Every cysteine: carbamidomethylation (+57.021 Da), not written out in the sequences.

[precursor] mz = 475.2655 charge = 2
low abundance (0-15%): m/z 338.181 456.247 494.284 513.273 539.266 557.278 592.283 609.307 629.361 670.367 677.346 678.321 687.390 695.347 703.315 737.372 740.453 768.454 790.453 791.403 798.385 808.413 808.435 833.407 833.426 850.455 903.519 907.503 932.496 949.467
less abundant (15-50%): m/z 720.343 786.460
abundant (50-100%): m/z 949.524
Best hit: VLQDRRY
Reliability: very high
Elemental formula: C41H68N14O12
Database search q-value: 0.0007
Observed mass: 948.516 Da
Specificity: one end was not made by the enzyme
Residues whose order the peaks leave open: none
Peak identities: 338.18 y2 | 494.28 y3 | 609.31 y4 | 737.37 y5 | 850.46 y6 | 456.25 b4 | 768.45 b6 | 592.28 y4-NH3 | 720.34 y5-NH3 | 833.43 y6-NH3 | 740.45 a6 | 949.52 precursor

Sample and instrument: The sample was sourced from Arabidopsis thaliana. Peptides were produced with chymotrypsin as the protease.